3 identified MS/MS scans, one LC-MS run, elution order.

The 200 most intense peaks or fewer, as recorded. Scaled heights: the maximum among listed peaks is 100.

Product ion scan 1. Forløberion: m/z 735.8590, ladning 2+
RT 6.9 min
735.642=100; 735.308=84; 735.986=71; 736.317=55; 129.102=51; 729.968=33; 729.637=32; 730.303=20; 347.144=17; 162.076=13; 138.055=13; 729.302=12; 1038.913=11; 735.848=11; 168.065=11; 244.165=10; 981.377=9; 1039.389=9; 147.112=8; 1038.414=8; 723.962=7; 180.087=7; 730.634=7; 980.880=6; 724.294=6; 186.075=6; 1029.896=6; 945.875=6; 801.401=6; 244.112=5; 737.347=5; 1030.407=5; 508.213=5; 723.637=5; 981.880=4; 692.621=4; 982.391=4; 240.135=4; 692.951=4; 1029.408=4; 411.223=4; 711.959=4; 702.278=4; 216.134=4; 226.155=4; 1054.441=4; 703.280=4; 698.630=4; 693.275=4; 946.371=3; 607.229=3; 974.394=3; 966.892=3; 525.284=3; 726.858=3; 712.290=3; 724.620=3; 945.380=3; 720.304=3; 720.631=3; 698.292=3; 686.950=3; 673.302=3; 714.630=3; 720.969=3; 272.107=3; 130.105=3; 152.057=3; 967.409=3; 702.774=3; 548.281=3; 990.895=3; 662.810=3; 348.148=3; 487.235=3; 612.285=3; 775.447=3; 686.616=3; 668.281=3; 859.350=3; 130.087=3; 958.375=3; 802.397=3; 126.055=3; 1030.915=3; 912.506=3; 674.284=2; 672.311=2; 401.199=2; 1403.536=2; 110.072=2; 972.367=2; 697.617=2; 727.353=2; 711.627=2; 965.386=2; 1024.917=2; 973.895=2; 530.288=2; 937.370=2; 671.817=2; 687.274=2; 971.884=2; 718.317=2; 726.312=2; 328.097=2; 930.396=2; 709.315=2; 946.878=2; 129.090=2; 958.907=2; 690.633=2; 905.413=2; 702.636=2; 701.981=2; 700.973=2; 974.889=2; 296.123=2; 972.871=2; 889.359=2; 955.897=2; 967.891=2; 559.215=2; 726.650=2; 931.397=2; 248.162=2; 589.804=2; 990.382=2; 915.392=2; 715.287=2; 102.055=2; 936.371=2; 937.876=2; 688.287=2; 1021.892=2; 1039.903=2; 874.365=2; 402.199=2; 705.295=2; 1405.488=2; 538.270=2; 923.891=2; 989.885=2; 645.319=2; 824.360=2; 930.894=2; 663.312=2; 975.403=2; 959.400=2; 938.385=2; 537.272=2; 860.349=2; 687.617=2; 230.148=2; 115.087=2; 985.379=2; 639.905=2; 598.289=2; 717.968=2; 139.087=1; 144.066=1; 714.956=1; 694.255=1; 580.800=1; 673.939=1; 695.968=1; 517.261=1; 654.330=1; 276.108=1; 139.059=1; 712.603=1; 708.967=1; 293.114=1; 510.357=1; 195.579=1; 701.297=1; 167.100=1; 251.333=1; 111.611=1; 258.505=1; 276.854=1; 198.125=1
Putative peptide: YEEHHKVHYTK - fairly high
Mass error: -1.2 ppm; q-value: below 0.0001
What each peak is: immonium E at 102.055 | immonium H at 110.072 | y1-H2O at 129.102 | y1-NH3 at 130.087 | y1-H2O isotope at 130.105 | y1 at 147.112 | y2-H2O at 230.148 | y2 at 248.162 | b2 at 293.114 | y3 at 411.223 | y8++ at 525.284 | y4 at 548.281 | b4 at 559.215 | y9-H2O++ at 580.800 | y9++ at 589.804 | b9++ at 612.285 | y10-H2O++ at 645.319 | y10++ at 654.330 | b10++ at 662.810 | b10++ isotope at 663.312 | prec-H2O++ at 726.858 | y6 at 775.447 | b6 at 824.360 | y7 at 912.506

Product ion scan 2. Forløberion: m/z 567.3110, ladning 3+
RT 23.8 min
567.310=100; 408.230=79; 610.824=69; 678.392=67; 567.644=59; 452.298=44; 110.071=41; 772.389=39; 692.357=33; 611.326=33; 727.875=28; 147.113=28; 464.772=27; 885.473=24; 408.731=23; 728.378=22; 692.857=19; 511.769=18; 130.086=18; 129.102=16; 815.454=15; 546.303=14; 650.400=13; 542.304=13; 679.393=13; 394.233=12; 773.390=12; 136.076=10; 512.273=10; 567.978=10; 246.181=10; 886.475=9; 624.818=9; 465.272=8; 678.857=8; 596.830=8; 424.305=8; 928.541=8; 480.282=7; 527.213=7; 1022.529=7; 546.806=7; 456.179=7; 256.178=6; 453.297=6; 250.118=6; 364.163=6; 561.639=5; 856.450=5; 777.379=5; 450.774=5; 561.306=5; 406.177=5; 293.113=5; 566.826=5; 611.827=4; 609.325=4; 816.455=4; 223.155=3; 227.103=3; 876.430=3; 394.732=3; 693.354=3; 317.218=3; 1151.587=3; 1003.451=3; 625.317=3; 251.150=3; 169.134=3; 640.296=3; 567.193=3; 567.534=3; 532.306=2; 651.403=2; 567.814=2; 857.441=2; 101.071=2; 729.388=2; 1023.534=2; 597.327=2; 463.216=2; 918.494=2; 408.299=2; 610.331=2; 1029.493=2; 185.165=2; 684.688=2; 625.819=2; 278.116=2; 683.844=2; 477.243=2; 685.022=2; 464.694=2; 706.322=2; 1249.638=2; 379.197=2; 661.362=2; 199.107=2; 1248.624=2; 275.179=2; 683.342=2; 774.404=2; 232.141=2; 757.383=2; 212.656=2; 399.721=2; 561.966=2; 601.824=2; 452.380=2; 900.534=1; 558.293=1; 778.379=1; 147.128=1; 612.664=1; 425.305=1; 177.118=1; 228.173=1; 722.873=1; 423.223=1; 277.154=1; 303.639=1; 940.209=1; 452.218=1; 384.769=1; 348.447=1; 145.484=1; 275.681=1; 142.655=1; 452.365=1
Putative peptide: RVPVPEHIYEYAVK - high
Mass error: +1.1 ppm; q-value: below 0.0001
What each peak is: immonium H at 110.071 | y1-H2O at 129.102 | y1-NH3 at 130.086 | immonium Y at 136.076 | y1 at 147.113 | b3++ at 177.118 | internal PE-CO at 199.107 | internal HI-CO at 223.155 | internal PE at 227.103 | y2-H2O at 228.173 | y2 at 246.181 | internal HI at 251.150 | b2 at 256.178 | b5++ at 275.179 | b5++ isotope at 275.681 | internal IY at 277.154 | internal YE at 293.113 | y3 at 317.218 | internal PEH at 364.163 | b7-NH3++ at 399.721 | b7++ at 408.230 | b7++ isotope at 408.731 | internal PVPE at 423.223 | a4 at 424.305 | a4 isotope at 425.305 | b4 at 452.298 | b4 isotope at 453.297 | internal YEY at 456.179 | internal EYAV at 463.216 | b8++ at 464.772 | b8++ isotope at 465.272 | internal PEHI at 477.243 | y4 at 480.282 | y8++ at 511.769 | y8++ isotope at 512.273 | internal YEYA at 527.213 | b9++ at 546.303 | b9++ isotope at 546.806 | prec-H2O+++ at 561.306 | prec-H2O+++ isotope at 561.639 | prec+++ at 567.310 | prec+++ isotope at 567.644 | prec+++ 2nd isotope at 567.978 | b10-H2O++ at 601.824 | y5 at 609.325 | y5 isotope at 610.331 | b10++ at 610.824 | b10++ isotope at 611.326 | b10++ 2nd isotope at 611.827 | y10++ at 624.818 | y10++ isotope at 625.317 | y10++ 2nd isotope at 625.819 | a6 at 650.400 | a6 isotope at 651.403 | b6-NH3 at 661.362 | b6 at 678.392 | b6 isotope at 679.393 | b11-NH3++ at 683.844 | b11++ at 692.357 | b11++ isotope at 692.857 | b11++ 2nd isotope at 693.354 | y12++ at 722.873 | b12++ at 727.875 | b12++ isotope at 728.378 | y6 at 772.389 | y6 isotope at 773.390 | b7 at 815.454 | b7 isotope at 816.455 | y7 at 885.473 | y7 isotope at 886.475 | b8 at 928.541 | y8 at 1022.529 | y8 isotope at 1023.534 | y10 at 1248.624 | y10 isotope at 1249.638

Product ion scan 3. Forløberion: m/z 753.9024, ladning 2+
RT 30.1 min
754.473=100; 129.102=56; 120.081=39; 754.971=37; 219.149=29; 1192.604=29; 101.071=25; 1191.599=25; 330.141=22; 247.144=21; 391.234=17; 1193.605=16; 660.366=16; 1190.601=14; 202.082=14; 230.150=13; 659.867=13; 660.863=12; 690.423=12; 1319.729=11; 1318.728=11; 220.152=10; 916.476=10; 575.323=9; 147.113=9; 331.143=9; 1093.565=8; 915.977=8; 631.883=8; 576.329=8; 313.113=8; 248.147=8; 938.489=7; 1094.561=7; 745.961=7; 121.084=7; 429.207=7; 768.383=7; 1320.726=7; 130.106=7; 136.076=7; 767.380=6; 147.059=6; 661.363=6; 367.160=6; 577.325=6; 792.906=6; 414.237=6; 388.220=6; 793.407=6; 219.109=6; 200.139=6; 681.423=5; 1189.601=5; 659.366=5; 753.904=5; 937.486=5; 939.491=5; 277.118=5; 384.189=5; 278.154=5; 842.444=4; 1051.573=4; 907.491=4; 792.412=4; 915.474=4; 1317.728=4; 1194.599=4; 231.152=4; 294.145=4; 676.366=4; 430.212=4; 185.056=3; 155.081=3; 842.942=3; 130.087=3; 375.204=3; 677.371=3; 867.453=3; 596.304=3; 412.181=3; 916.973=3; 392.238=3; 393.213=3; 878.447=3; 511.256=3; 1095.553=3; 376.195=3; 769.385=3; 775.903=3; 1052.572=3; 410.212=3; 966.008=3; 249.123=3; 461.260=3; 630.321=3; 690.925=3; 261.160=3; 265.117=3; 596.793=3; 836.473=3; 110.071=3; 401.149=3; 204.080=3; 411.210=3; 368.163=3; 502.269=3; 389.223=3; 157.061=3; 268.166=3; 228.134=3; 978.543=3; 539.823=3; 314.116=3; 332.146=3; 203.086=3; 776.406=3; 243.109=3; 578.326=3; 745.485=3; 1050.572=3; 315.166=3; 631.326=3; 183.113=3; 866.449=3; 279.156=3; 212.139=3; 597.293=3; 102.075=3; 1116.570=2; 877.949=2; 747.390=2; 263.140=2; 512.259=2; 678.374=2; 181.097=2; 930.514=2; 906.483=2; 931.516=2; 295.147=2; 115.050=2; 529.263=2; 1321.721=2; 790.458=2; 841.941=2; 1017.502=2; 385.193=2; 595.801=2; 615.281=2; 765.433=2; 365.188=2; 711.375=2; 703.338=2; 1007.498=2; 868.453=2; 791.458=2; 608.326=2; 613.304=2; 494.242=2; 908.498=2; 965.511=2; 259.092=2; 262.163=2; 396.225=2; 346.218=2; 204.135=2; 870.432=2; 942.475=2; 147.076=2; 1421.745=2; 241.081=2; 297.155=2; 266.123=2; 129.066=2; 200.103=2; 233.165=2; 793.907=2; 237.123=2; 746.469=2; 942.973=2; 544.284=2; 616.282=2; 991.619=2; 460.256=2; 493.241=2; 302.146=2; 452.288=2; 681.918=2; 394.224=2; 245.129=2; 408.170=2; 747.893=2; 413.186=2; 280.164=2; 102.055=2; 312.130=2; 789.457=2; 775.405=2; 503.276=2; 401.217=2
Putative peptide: DAKVDAAAGAFVPFK - fairly high
Mass error: +1.6 ppm; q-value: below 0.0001
What each peak is: immonium F at 120.081 | immonium F isotope at 121.084 | y1-H2O at 129.102 | y1-NH3 at 130.087 | y1-H2O isotope at 130.106 | y1 at 147.113 | b3-H2O at 297.155 | b3 at 315.166 | y3 at 391.234 | y3 isotope at 392.238 | b4-H2O at 396.225 | b4 at 414.237 | b5-H2O at 511.256 | b5 at 529.263 | prec++ at 753.904 | y7 at 765.433 | y8 at 836.473 | b10 at 870.432 | y10 at 978.543 | b11 at 1017.502 | y11 at 1093.565 | y11 isotope at 1094.561 | b12 at 1116.570
Likely also present: SNQVFVYTKPGMDITPTVMK (3+), giving b2 at 202.082 | y2 at 278.154 | b3 at 330.141 | b4 at 429.207 | y5 at 575.323 | y6 at 676.366 | y7 at 789.457 | y11 at 1189.601

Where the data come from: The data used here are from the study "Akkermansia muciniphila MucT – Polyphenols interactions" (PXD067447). Sample species: Akkermansia muciniphila ATCC BAA-835. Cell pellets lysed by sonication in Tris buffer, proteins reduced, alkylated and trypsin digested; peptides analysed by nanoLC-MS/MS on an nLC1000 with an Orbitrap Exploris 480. Sample conditions: strain: MucT (ATCC BAA-835); material: cells; medium: basal medium; treatment: vehicle control; time: 12 h. For digestion, trypsin was used. Measured on Orbitrap Exploris 480 (HCD).